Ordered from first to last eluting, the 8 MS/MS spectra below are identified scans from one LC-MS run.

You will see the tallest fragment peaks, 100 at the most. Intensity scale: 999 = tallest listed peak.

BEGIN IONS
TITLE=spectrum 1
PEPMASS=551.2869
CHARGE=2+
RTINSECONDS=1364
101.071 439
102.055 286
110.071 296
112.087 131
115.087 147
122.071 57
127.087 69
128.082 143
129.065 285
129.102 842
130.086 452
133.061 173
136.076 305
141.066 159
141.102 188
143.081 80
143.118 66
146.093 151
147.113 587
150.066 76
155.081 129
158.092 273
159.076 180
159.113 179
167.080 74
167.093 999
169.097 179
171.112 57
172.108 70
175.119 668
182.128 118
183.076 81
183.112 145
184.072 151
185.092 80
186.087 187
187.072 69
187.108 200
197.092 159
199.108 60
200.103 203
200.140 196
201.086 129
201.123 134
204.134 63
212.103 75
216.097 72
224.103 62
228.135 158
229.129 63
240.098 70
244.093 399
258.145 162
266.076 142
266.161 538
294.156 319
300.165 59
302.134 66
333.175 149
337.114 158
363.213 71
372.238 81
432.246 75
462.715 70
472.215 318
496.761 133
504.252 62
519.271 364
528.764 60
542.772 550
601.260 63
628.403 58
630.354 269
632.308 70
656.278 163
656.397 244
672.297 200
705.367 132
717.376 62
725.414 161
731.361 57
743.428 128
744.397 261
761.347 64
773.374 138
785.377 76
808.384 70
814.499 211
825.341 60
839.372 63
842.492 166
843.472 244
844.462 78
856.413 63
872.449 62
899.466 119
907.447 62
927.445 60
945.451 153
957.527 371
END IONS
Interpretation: RAEDEAIAAR - near certain, 99%
Mass error: +1.6 ppm
Observed mass: 1100.559 Da
Matched peaks: Imm-E = 102.055 | Imm-R-NH3 = 112.087 | y1-NH3 = 158.092 | y1 = 175.119 | y2-NH3 = 229.129 | y3-NH3 = 300.165 | b4 = 472.215 | p-NH3++ = 542.772 | b5 = 601.260 | y6 = 630.354 | b6 = 672.297 | b7 = 785.377 | b8 = 856.413 | b9 = 927.445 | y9 = 945.451

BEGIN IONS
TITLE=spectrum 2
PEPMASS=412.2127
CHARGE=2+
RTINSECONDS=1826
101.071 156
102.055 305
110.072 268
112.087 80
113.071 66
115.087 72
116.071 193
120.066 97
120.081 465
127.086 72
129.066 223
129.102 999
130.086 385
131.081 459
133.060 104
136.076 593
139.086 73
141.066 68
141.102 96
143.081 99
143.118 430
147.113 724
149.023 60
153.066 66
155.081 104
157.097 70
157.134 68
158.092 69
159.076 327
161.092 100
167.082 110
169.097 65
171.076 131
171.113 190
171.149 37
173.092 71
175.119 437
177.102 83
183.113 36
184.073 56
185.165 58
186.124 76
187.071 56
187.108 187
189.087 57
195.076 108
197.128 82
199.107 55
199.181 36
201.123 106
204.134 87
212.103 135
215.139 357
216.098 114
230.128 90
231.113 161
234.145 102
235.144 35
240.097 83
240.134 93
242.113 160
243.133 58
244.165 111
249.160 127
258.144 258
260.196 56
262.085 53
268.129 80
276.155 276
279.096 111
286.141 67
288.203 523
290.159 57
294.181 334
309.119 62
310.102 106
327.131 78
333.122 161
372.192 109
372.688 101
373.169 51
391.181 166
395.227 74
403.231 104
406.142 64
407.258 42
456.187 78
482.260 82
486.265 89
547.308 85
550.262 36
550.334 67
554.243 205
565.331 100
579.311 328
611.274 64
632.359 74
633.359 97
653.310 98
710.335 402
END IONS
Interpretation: LGVYDEK - near certain, 99%
Mass error: -1.8 ppm
Observed mass: 822.411 Da
Matched peaks: Imm-E = 102.055 | y1-H2O = 129.102 | y1-NH3 = 130.086 | Imm-Y = 136.076 | a2 = 143.118 | y1 = 147.113 | b2 = 171.113 | y2-H2O = 258.144 | y2 = 276.155 | y3-H2O = 373.169 | y3 = 391.181 | y4 = 554.243 | y5 = 653.310 | y6 = 710.335

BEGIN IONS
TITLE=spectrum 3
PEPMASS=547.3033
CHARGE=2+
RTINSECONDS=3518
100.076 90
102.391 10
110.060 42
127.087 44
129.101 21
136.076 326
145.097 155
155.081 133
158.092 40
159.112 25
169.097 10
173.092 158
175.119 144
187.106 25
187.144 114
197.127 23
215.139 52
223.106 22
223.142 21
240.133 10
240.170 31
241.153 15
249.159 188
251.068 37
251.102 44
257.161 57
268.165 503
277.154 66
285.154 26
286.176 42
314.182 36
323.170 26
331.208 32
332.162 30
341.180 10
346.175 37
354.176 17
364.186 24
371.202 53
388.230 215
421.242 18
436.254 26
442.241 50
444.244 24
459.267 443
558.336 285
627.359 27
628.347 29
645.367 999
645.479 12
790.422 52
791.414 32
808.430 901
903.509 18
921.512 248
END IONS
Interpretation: ATLYSVAGGVR - near certain, 99%
Mass error: -0.6 ppm
Observed mass: 1092.592 Da
Matched peaks: Imm-Y = 136.076 | a2 = 145.097 | b2-H2O = 155.081 | y1-NH3 = 158.092 | internal-SV-CO = 159.112 | internal-SV-H2O = 169.097 | b2 = 173.092 | y1 = 175.119 | internal-SV = 187.106 | internal-TL-CO = 187.144 | internal-TL-H2O = 197.127 | internal-TL = 215.139 | internal-YS-CO = 223.106 | internal-LY-CO = 249.159 | internal-YS = 251.102 | y2-NH3 = 257.161 | b3-H2O = 268.165 | internal-LY = 277.154 | internal-VAGG = 285.154 | b3 = 286.176 | y3-NH3 = 314.182 | y3 = 331.208 | internal-LYS-H2O = 346.175 | internal-LYS = 364.186 | y4-NH3 = 371.202 | y4 = 388.230 | y5-NH3 = 442.241 | y5 = 459.267 | y6 = 558.336 | y7-H2O = 627.359 | y7-NH3 = 628.347 | y7 = 645.367 | y8-H2O = 790.422 | y8 = 808.430 | y9-H2O = 903.509 | y9 = 921.512

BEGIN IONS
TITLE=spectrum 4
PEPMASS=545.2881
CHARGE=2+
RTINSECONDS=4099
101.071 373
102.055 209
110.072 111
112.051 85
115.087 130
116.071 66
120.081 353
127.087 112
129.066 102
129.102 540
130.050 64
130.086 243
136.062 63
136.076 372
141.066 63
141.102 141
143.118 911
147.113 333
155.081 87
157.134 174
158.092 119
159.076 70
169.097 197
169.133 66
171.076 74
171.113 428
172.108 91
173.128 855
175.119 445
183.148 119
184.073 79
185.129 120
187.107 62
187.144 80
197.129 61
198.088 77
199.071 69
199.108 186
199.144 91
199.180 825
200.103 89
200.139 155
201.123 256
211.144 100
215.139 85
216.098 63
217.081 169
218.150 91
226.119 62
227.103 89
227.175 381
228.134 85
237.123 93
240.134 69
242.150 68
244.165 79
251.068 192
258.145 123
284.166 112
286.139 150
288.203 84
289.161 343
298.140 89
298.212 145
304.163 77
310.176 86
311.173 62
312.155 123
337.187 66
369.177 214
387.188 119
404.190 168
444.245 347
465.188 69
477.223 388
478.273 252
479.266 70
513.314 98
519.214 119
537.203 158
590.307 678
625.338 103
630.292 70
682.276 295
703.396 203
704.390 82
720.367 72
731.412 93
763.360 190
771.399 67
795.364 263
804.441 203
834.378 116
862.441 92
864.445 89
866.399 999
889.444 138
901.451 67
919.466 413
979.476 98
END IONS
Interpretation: AVDTIIGNMR - near certain, 99%
Mass error: -2.9 ppm
Observed mass: 1088.562 Da
Matched peaks: a2 = 143.118 | y1-NH3 = 158.092 | b2 = 171.113 | y1 = 175.119 | a3 = 258.145 | b3 = 286.139 | b4-H2O = 369.177 | b4 = 387.188 | y4 = 477.223 | y5 = 590.307 | y6 = 703.396 | y7 = 804.441 | y8-H2O = 901.451 | y8 = 919.466

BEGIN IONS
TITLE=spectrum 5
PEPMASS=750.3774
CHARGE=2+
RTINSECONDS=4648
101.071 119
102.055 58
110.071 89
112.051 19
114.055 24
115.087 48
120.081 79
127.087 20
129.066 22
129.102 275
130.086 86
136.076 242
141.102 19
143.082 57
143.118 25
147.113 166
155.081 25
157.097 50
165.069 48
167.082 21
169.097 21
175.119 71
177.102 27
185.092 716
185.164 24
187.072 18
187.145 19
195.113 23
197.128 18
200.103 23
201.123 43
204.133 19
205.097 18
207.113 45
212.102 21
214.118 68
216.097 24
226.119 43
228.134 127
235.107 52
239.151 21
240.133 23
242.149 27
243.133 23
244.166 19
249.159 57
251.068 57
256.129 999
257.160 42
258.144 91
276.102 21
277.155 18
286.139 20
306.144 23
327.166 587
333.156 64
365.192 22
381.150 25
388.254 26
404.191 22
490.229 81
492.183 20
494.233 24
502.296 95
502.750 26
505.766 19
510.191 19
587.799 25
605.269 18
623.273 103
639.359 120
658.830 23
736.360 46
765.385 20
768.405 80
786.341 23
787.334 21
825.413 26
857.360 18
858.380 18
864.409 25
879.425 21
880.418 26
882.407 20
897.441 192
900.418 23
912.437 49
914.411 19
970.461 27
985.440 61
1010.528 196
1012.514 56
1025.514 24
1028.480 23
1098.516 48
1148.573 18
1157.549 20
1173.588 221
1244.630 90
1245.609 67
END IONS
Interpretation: [Acetyl]-AAAAYIEEHNLQK - near certain, 99%
Mass error: -0.9 ppm
Observed mass: 1498.740 Da
Matched peaks: Imm-Q = 101.071 | Imm-E = 102.055 | Imm-H = 110.071 | b1 = 114.055 | internal-AA-CO = 115.087 | y1-H2O = 129.102 | y1-NH3 = 130.086 | Imm-Y = 136.076 | internal-AA = 143.082 | y1 = 147.113 | a2 = 157.097 | b2-H2O = 167.082 | b2 = 185.092 | internal-AY-CO = 207.113 | internal-AAA = 214.118 | a3 = 228.134 | internal-AY = 235.107 | internal-LQ = 242.149 | internal-IE = 243.133 | internal-YI-CO = 249.159 | b3 = 256.129 | y2-H2O = 257.160 | y2-NH3 = 258.144 | internal-YI = 277.155 | internal-AAY = 306.144 | b4 = 327.166 | internal-HNL = 365.192 | internal-EHN = 381.150 | y3 = 388.254 | b5 = 490.229 | internal-EHNL = 494.233 | y4 = 502.296 | y8++ = 505.766 | internal-EEHN = 510.191 | y5 = 639.359 | y6 = 768.405 | y7-H2O = 879.425 | y7-NH3 = 880.418 | y7 = 897.441 | y8 = 1010.528 | y9 = 1173.588 | y10 = 1244.630

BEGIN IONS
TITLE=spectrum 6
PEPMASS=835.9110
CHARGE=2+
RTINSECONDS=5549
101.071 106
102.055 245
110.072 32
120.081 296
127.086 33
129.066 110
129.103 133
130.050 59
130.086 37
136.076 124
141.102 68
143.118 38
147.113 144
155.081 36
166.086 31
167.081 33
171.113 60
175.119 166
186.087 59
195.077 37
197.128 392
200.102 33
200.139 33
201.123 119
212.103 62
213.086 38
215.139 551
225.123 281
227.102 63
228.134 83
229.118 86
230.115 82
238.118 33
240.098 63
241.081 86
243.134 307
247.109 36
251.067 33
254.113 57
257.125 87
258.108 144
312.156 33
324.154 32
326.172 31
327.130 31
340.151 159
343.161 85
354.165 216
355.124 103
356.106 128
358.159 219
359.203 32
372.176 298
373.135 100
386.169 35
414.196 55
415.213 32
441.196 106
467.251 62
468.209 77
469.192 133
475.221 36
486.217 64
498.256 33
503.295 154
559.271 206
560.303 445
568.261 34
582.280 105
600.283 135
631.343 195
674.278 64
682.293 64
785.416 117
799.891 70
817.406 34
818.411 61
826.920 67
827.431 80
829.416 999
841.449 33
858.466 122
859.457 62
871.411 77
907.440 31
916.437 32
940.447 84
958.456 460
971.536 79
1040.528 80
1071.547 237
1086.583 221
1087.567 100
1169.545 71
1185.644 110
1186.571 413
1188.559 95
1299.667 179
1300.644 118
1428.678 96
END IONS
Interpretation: EIEIDIEPNDTVQR - near certain, 99%
Mass error: -5.1 ppm
Observed mass: 1669.807 Da
Matched peaks: Imm-Q = 101.071 | a1 = 102.055 | y1 = 175.119 | internal-VQ-CO = 200.139 | internal-TV = 201.123 | internal-PN = 212.103 | a2 = 215.139 | b2-H2O = 225.123 | internal-EP = 227.102 | internal-VQ = 228.134 | internal-ID = 229.118 | b2 = 243.134 | internal-PND = 327.130 | internal-EID-H2O = 340.151 | b3-H2O = 354.165 | internal-EID = 358.159 | b3 = 372.176 | y7++ = 415.213 | b4-H2O = 467.251 | y4 = 503.295 | b5-H2O = 582.280 | b5 = 600.283 | p-H2O++ = 826.920 | y7 = 829.416 | y8-H2O = 940.447 | y8 = 958.456 | y9 = 1071.547 | y10-NH3 = 1169.545 | y10 = 1186.571 | y11 = 1299.667 | y12 = 1428.678
Apparently also in the isolation window: QEDLVDINLAPSSAAK (2+, m/z 835.93): y1 = 147.113 | b2 = 258.108 | b3 = 373.135 | b4 = 486.217 | y6 = 560.303 | y7 = 631.343 | y9 = 858.466 | b9 = 1040.528 | y11 = 1086.583 | y12 = 1185.644

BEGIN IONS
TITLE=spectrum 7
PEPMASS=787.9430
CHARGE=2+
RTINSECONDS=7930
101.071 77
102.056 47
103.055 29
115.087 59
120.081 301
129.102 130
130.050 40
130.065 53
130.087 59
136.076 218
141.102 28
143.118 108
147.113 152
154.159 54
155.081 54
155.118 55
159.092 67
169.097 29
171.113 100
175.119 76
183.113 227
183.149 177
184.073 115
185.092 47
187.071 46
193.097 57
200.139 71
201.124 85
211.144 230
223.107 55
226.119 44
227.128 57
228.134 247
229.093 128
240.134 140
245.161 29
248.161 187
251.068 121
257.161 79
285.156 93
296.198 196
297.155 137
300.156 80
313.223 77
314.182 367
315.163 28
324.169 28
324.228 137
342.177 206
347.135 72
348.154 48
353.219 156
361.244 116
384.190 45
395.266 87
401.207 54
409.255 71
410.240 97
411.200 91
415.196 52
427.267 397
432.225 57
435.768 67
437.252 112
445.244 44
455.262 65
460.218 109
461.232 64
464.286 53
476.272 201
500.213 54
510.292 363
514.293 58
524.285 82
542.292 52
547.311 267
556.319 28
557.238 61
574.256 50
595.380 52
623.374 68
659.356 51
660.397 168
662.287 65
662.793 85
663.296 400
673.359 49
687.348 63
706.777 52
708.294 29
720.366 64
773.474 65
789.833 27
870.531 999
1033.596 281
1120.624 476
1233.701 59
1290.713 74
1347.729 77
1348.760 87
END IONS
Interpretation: GGLGGLSYPLLADITK - near certain, 99%
Mass error: -0.1 ppm
Observed mass: 1573.871 Da
Matched peaks: y1-H2O = 129.102 | y1-NH3 = 130.087 | Imm-Y = 136.076 | y1 = 147.113 | a3 = 200.139 | b3 = 228.134 | y2 = 248.161 | a4 = 257.161 | b4 = 285.156 | internal-LAD = 300.156 | a5 = 314.182 | b5-H2O = 324.169 | internal-PLL = 324.228 | b5 = 342.177 | internal-SYP = 348.154 | y3 = 361.244 | internal-PLLA = 395.266 | a6 = 427.267 | y8++ = 435.768 | b6-H2O = 437.252 | b6 = 455.262 | y4 = 476.272 | internal-PLLAD = 510.292 | b7-H2O = 524.285 | b7 = 542.292 | y5 = 547.311 | internal-PLLADI = 623.374 | y6 = 660.397 | b8-H2O = 687.348 | y7 = 773.474 | y8 = 870.531 | y9 = 1033.596 | y10 = 1120.624 | y11 = 1233.701

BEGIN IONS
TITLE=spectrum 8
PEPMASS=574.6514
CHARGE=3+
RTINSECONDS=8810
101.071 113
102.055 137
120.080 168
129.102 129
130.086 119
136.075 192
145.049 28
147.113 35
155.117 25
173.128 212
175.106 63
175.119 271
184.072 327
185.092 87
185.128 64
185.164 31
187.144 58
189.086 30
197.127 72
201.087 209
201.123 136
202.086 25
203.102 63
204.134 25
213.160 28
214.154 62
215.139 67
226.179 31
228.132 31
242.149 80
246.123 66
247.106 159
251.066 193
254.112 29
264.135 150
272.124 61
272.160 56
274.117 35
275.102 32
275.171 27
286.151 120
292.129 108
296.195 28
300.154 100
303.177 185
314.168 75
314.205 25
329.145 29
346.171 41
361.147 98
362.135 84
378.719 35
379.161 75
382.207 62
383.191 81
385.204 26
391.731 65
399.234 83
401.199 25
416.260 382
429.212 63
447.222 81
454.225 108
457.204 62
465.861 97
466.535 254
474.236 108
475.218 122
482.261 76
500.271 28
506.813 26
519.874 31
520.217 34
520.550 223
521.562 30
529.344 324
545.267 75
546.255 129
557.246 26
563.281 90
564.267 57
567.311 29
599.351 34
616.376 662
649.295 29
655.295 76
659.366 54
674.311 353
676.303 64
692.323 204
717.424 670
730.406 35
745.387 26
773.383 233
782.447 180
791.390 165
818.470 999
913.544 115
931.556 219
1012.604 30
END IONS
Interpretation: QYSIAEVLTTSLLQR - near certain, 99%
Mass error: -2.1 ppm
Observed mass: 1720.932 Da
Matched peaks: a1 = 101.071 | Imm-E = 102.055 | Imm-Y = 136.075 | internal-SI-CO = 173.128 | internal-TT-CO = 175.106 | y1 = 175.119 | internal-TT-H2O = 185.092 | internal-IA = 185.128 | internal-VL-CO = 185.164 | internal-LT-CO = 187.144 | internal-TS = 189.086 | internal-LT-H2O = 197.127 | internal-AE = 201.087 | internal-SI = 201.123 | internal-TT = 203.102 | internal-VL = 213.160 | internal-LQ-CO = 214.154 | internal-LT = 215.139 | internal-LQ = 242.149 | a2 = 264.135 | internal-SIA = 272.160 | b2-H2O = 274.117 | b2-NH3 = 275.102 | y2-NH3 = 286.151 | b2 = 292.129 | internal-VLT-H2O = 296.195 | internal-AEV = 300.154 | y2 = 303.177 | internal-IAE = 314.168 | internal-VLT = 314.205 | b3-H2O = 361.147 | b3-NH3 = 362.135 | b3 = 379.161 | y3-NH3 = 399.234 | internal-SIAE = 401.199 | y3 = 416.260 | b4-H2O = 474.236 | b4-NH3 = 475.218 | y9-H2O++ = 506.813 | y4 = 529.344 | b5-H2O = 545.267 | b5-NH3 = 546.255 | b5 = 563.281 | y5-NH3 = 599.351 | y5 = 616.376 | b6-H2O = 674.311 | b6 = 692.323 | y6 = 717.424 | b7-H2O = 773.383 | b7 = 791.390 | y7 = 818.470 | y8-H2O = 913.544 | y8 = 931.556 | y9-H2O = 1012.604

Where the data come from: In terms of species, the sample is from Chlorella vulgaris. Sample details: material: whole cells; treatment: spark discharge; extract: pellet; time: directly processed. Protease for the digest: trypsin. MS2 spectra: HCD, acquired on Q Exactive.